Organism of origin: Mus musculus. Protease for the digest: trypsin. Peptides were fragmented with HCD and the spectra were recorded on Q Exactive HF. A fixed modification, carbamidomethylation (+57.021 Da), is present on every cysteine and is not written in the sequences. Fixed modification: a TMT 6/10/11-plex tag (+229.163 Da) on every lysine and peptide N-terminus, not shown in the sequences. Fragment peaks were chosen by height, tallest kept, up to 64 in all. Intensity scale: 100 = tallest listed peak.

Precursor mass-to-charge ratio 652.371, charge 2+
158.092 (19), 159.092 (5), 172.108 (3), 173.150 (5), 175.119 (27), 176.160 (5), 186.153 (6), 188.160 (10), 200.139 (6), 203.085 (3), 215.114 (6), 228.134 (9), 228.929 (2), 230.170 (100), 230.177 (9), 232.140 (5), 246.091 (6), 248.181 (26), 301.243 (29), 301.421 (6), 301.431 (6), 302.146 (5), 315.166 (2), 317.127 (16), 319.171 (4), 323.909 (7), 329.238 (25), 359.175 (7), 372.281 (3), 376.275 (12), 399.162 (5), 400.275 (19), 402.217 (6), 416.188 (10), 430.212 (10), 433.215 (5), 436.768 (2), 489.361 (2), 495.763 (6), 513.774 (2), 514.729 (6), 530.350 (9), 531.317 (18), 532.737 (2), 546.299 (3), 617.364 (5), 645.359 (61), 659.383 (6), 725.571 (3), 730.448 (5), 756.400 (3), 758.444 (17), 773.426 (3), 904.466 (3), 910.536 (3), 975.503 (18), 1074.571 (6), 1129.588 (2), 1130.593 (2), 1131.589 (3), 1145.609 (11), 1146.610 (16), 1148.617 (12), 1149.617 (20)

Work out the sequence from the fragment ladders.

Since the precursor at m/z 652.371 has charge 2+, its neutral mass is 1302.727 Da.

y-ion ladder, read starting at the C-terminus, from H2O plus a proton (19.018):
y1 175.119: +156.101 = R
y2 232.140: +57.021 = G
y3 319.171: +87.031 = S
y4 433.215: +114.044 = N
y5 546.299: +113.084 = L/I
y6 659.383: +113.084 = L/I
y7 773.426: +114.043 = N
y8 904.466: +131.040 = M
y9 975.503: +71.037 = A
MH+ exceeds the last y ion by 328.23, corresponding to V with the terminal +229.16

We read the b series from the N-terminus, starting from a proton (1.007):
b1 329.238: +328.231 = V with the terminal +229.16
b2 400.275: +71.037 = A
b3 531.317: +131.042 = M
b4 645.359: +114.042 = N
b5 758.444: +113.085 = L/I

The peptide that matches is VAMNILNSGR, with a calculated mass of 1302.728 Da. Caveat: nothing in these steps tells L from I.

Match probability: 0.99
Marked peaks: 158.092 y_1-NH3; 175.119 y_1; 200.139 int NI-CO; 203.085 int AM; 215.114 y_2-NH3; 228.134 int NI; 230.170 intact tag; 232.140 y_2; 246.091 int MN; 301.243 a_1; 302.146 y_3-NH3; 315.166 int LNS; 317.127 int AMN; 319.171 y_3; 329.238 b_1; 359.175 int MNI; 372.281 a_2; 400.275 b_2; 416.188 y_4-NH3; 430.212 int AMNI; 433.215 y_4; 531.317 b_3; 546.299 y_5; 617.364 a_4; 645.359 b_4; 659.383 y_6; 730.448 a_5; 756.400 y_7-NH3; 758.444 b_5; 773.426 y_7; 904.466 y_8; 975.503 y_9